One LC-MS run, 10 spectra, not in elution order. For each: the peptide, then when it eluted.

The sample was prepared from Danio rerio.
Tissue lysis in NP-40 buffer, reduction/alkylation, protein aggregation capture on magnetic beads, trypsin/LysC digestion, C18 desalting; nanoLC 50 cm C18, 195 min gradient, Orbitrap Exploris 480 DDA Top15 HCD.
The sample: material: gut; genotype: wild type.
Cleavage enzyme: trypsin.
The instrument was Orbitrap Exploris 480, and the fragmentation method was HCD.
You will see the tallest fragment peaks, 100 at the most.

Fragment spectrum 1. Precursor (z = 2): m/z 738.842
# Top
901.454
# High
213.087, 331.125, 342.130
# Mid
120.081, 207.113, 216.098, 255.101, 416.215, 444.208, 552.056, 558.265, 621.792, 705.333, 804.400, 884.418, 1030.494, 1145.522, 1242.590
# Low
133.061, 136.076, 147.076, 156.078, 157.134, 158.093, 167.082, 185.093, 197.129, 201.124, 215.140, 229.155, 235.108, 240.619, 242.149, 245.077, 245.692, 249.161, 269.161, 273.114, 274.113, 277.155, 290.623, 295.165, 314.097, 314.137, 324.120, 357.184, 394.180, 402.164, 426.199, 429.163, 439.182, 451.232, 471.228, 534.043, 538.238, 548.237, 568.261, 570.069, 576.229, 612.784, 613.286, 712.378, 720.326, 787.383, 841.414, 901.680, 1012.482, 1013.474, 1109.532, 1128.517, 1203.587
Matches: {"FSPDEPVFRPDGN": "confident, 99%"}
Fragment assignments:
| m/z | ion |
|---|---|
| 901.454 | y8 |
| 342.130 | internal PDE |
| 213.087 | internal PD |
| 621.792 | y11^2+ |
| 1145.522 | y10 |
| 1030.494 | y9 |
| 120.081 | immonium F |
| 705.333 | y6 |
| 884.418 | y8-NH3 |
| 207.113 | a2 |
| 804.400 | y7 |
| 558.265 | y5 |
| 712.378 | internal PVFRPD |
| 613.286 | y11-NH3^2+ |
| 451.232 | y8^2+ |
| 185.093 | internal SP |
| 402.164 | y4 |
| 235.108 | b2 |
| 245.077 | internal DE |
| 1013.474 | y9-NH3 |
| 787.383 | y7-NH3 |
| 612.784 | y11-H2O^2+ |
| 429.163 | internal SPDE |
| 1012.482 | y9-H2O |
| 548.237 | a5 |
| 324.120 | internal PDE-H2O |
| 576.229 | b5 |
| 197.129 | internal PV |
| 167.082 | internal SP-H2O |
| 439.182 | internal PDEP |
| 133.061 | y1 |
RT: 79.0 min

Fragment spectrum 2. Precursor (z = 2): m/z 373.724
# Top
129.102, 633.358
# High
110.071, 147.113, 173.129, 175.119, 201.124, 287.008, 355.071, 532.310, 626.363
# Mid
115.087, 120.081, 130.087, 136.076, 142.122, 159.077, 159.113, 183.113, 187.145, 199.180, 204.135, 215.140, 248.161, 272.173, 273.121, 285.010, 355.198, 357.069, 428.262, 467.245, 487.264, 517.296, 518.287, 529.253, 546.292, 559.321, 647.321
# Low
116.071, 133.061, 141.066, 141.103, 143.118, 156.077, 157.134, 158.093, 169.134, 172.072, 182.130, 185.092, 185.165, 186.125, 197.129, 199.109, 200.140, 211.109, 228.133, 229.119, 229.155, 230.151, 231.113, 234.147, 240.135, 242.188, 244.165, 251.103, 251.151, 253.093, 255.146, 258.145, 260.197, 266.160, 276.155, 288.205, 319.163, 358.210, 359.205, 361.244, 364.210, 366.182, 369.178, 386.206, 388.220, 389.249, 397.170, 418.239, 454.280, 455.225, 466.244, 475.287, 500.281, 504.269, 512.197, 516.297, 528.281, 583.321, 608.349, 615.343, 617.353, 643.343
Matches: {"ITGNLTK": "confident, 99%"}
Fragment assignments:
| m/z | ion |
|---|---|
| 633.358 | y6 |
| 129.102 | y1-H2O |
| 147.113 | y1 |
| 532.310 | y5 |
| 187.145 | a2 |
| 130.087 | y1-NH3 |
| 248.161 | y2 |
| 273.121 | internal TGN |
| 215.140 | b2 |
| 386.206 | b4 |
| 244.165 | a3 |
| 615.343 | y6-H2O |
| 361.244 | y3 |
| 475.287 | y4 |
| 358.210 | a4 |
| 230.151 | y2-H2O |
| 258.145 | y5-NH3^2+ |
| 369.178 | b4-NH3 |
| 197.129 | b2-H2O |
RT: 24.2 min

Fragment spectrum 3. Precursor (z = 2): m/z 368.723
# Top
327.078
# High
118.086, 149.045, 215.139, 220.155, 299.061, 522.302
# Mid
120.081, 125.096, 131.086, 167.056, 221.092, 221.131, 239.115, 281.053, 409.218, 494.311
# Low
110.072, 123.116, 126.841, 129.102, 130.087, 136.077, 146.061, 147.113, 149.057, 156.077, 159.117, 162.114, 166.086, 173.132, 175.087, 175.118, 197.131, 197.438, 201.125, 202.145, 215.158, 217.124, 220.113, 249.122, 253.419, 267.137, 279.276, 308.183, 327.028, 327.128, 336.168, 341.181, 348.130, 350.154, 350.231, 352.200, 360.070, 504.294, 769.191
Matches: {"THLGLPV": "confident, 98%"}
Fragment assignments:
| m/z | ion |
|---|---|
| 118.086 | y1 |
| 215.139 | y2 |
| 522.302 | b5 |
| 409.218 | b4 |
| 494.311 | a5 |
| 239.115 | b2 |
| 110.072 | immonium H |
| 504.294 | b5-H2O |
| 352.200 | b3 |
RT: 67.3 min

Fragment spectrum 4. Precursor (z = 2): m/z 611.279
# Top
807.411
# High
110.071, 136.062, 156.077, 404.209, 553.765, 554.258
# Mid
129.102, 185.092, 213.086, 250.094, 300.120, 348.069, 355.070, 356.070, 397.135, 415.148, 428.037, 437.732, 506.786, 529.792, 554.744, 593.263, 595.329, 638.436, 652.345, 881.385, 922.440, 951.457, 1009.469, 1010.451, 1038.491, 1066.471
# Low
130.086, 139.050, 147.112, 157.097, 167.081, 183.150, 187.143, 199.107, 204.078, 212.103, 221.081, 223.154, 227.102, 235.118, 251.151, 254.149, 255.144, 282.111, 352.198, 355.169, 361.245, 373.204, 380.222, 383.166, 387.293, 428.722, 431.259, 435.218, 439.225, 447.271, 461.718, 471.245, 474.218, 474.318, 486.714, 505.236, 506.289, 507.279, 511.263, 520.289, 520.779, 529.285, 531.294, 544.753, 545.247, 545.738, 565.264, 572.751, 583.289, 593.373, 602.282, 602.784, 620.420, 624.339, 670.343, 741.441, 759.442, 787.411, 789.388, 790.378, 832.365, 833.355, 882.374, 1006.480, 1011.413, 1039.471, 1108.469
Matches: {"DPSDPDRPSVH": "confident, 99%"}
Fragment assignments:
| m/z | ion |
|---|---|
| 807.411 | y7 |
| 156.077 | y1 |
| 553.765 | y10^2+ |
| 110.071 | immonium H |
| 404.209 | y7^2+ |
| 185.092 | a2 |
| 1009.469 | y9 |
| 922.440 | y8 |
| 300.120 | b3 |
| 213.086 | b2 |
| 415.148 | b4 |
| 1038.491 | a10 |
| 1066.471 | b10 |
| 652.345 | internal PDRPSV |
| 595.329 | y5 |
| 397.135 | b4-H2O |
| 282.111 | b3-H2O |
| 602.784 | parent-H2O^2+ 13C |
| 602.282 | parent-H2O^2+ |
| 461.718 | y8^2+ |
| 439.225 | y4 |
| 544.753 | y10-H2O^2+ |
| 505.236 | y9^2+ |
| 545.247 | y10-NH3^2+ |
| 790.378 | y7-NH3 |
| 255.144 | y2 |
| 789.388 | y7-H2O |
| 383.166 | b7-H2O^2+ |
RT: 23.0 min

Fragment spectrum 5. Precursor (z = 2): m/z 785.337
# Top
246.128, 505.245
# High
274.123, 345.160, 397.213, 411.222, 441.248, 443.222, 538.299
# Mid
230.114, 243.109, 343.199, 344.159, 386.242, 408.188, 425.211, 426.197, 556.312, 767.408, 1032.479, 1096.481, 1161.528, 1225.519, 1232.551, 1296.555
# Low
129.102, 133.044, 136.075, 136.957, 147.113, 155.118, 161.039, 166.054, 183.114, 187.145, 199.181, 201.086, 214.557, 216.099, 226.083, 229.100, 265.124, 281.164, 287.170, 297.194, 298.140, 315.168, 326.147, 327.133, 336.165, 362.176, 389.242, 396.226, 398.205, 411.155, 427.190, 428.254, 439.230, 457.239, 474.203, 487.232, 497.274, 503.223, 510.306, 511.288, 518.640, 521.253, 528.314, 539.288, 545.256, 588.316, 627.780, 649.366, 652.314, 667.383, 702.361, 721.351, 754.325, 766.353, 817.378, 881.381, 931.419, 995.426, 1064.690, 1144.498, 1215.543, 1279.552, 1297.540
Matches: {"C[Carbamidomethyl]LAETNDNFPGGM[Oxidation]K": "confident, 99%"}
Fragment assignments:
| m/z | ion |
|---|---|
| 246.128 | a2 |
| 505.245 | y5 |
| 274.123 | b2 |
| 345.160 | b3 |
| 441.248 | y5-CH4SO |
| 1296.555 | y12 |
| 1232.551 | y12-CH4SO |
| 1096.481 | y10 |
| 1032.479 | y10-CH4SO |
| 408.188 | y4 |
| 1225.519 | y11 |
| 133.044 | a1 |
| 766.353 | y7 |
| 995.426 | y9 |
| 474.203 | b4 |
| 652.314 | y6 |
| 881.381 | y8 |
| 702.361 | y7-CH4SO |
| 588.316 | y6-CH4SO |
| 129.102 | y1-H2O |
| 147.113 | y1 |
| 287.170 | y3-CH4SO |
RT: 42.1 min

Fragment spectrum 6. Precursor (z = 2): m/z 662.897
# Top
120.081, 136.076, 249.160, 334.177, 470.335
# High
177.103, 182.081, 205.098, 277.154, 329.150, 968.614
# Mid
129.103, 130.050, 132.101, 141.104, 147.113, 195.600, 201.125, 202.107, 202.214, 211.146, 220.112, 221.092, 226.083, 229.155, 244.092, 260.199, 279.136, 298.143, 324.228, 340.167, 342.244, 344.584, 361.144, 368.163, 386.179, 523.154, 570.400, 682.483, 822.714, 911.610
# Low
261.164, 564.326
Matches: {"ENLGTQLVPIIK": "confident, 99%"}
Fragment assignments:
| m/z | ion |
|---|---|
| 470.335 | y4 |
| 968.614 | y9 |
| 244.092 | b2 |
| 260.199 | y2 |
| 226.083 | b2-H2O |
| 911.610 | y8 |
| 147.113 | y1 |
| 682.483 | y6 |
| 129.103 | y1-H2O |
RT: 103.6 min

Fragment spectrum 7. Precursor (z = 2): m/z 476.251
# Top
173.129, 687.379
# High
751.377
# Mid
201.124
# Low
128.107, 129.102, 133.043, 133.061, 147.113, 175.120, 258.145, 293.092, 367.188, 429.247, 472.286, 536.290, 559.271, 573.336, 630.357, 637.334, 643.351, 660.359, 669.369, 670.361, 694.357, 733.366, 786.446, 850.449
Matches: {"TVGGTTM[Oxidation]IR": "confident, 99%"}
Fragment assignments:
| m/z | ion |
|---|---|
| 173.129 | a2 |
| 687.379 | y7-CH4SO |
| 751.377 | y7 |
| 201.124 | b2 |
| 694.357 | y6 |
| 630.357 | y6-CH4SO |
| 733.366 | y7-H2O |
| 175.120 | y1 |
| 536.290 | y4 |
| 637.334 | y5 |
| 367.188 | y7-H2O^2+ |
| 258.145 | b3 |
| 786.446 | y8-CH4SO |
| 850.449 | y8 |
| 472.286 | y4-CH4SO |
| 573.336 | y5-CH4SO |
RT: 25.5 min

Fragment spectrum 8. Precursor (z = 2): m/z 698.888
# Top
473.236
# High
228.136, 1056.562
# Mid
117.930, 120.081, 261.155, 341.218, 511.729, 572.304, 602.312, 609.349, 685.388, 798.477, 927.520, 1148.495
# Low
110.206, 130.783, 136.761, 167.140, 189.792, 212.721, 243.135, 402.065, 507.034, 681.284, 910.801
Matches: {"AGVIEELLVPDGGK": "confident, 99%"}
Fragment assignments:
| m/z | ion |
|---|---|
| 473.236 | y5 |
| 228.136 | b3 |
| 1056.562 | y10 |
| 685.388 | y7 |
| 572.304 | y6 |
| 927.520 | y9 |
| 798.477 | y8 |
| 261.155 | y3 |
| 341.218 | b4 |
| 243.135 | internal IE |
RT: 116.8 min

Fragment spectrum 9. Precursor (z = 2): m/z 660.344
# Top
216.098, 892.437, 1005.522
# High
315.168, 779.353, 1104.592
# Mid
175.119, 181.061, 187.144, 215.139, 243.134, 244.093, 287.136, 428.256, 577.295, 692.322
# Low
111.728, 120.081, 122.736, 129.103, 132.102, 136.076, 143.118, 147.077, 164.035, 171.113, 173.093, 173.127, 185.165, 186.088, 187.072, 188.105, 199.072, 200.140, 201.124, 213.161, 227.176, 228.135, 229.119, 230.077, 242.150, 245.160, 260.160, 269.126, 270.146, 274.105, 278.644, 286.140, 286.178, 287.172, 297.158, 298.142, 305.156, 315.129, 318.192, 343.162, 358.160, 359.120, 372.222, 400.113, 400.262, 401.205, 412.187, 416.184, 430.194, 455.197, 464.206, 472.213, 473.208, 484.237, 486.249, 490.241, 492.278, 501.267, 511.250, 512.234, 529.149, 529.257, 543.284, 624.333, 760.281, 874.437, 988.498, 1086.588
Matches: {"SQVIISDLSSDR": "confident, 99%"}
Fragment assignments:
| m/z | ion |
|---|---|
| 216.098 | b2 |
| 892.437 | y8 |
| 1005.522 | y9 |
| 315.168 | b3 |
| 779.353 | y7 |
| 1104.592 | y10 |
| 577.295 | y5 |
| 175.119 | y1 |
| 428.256 | b4 |
| 692.322 | y6 |
| 200.140 | internal QV-CO |
| 228.135 | internal QV |
| 298.142 | b3-NH3 |
| 213.161 | internal VI |
| 464.206 | y4 |
| 201.124 | internal IS |
| 185.165 | internal VI-CO |
| 188.105 | a2 |
| 199.072 | b2-NH3 |
| 297.158 | b3-H2O |
| 229.119 | internal DL |
| 287.172 | a3 |
| 173.127 | internal IS-CO |
| 1086.588 | y10-H2O |
| 227.176 | internal II |
| 988.498 | y9-NH3 |
RT: 64.3 min

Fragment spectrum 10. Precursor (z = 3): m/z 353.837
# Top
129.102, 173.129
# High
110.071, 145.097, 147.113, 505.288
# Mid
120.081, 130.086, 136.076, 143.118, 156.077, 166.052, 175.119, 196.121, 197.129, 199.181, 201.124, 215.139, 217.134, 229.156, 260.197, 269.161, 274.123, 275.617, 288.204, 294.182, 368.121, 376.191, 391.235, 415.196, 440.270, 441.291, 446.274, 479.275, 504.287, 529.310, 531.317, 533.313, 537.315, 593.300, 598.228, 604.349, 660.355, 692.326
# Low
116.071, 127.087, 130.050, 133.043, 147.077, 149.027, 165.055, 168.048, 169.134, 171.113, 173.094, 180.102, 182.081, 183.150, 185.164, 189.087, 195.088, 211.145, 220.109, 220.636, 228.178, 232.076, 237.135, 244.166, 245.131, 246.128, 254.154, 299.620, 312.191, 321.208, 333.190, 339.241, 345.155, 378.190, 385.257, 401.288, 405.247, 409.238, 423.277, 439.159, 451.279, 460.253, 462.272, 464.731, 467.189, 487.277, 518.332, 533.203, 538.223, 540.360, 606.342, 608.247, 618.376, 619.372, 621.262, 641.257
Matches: {"MVHDDAPFK": "confident, 99%"}
Fragment assignments:
| m/z | ion |
|---|---|
| 129.102 | y1-H2O |
| 147.113 | y1 |
| 110.071 | immonium H |
| 130.086 | y1-NH3 |
| 120.081 | immonium F |
| 415.196 | y7^2+ |
| 391.235 | y3 |
| 294.182 | y2 |
| 196.121 | y3^2+ |
| 692.326 | y6 |
| 598.228 | b5 |
| 462.272 | y4 |
| 299.620 | b5^2+ |
| 464.731 | y8^2+ |
RT: 29.3 min